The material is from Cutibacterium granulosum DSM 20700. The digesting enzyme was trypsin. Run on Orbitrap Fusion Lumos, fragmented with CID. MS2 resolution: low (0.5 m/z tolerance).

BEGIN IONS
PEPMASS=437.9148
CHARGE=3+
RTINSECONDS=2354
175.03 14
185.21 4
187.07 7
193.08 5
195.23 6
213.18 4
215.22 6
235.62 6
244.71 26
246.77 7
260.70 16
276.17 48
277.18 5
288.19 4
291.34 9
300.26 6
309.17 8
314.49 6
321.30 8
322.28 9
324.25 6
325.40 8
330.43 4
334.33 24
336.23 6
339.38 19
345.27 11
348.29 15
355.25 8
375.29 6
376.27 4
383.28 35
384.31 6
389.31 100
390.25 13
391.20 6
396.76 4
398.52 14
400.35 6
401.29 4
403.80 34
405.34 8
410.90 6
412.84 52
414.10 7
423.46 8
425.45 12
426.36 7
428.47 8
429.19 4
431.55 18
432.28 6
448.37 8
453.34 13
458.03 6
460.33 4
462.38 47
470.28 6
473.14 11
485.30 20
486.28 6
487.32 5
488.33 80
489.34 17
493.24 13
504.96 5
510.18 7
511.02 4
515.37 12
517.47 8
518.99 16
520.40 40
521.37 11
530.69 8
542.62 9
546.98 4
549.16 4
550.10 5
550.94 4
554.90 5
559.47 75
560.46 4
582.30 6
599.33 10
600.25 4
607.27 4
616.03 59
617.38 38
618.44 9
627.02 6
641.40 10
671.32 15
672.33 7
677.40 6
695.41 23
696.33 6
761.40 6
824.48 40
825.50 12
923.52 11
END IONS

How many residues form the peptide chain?
Residue count: 11.

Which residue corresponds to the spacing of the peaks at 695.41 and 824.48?
The spacing of 129.07 matches glutamate (E), whose residue mass is 129.04.

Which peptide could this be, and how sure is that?
TLHETLEVLTR
Confidence: very strong

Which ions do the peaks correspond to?
175.03 -> y1, 215.22 -> b2, 244.71 -> y4++, 276.17 -> y2, 309.17 -> y5++, 324.25 -> a3, 339.38 -> b6-H2O++, 348.29 -> b6++, 389.31 -> y3, 390.25 -> y3 M+1, 403.80 -> b7-H2O++, 412.84 -> b7++, 453.34 -> b8-H2O++ or a4, 462.38 -> b8++, 470.28 -> y4-H2O, 488.33 -> y4, 489.34 -> y4 M+1, 518.99 -> b9++, 582.30 -> b5, 599.33 -> y5-H2O, 600.25 -> y5-H2O M+1, 617.38 -> y5, 618.44 -> y5 M+1, 677.40 -> b6-H2O, 695.41 -> b6, 696.33 -> b6 M+1, 824.48 -> b7, 825.50 -> b7 M+1, 923.52 -> b8

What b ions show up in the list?
b2, b5, b6, b7, b8 and b9.

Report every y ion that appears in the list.
y1, y2, y3, y4 and y5.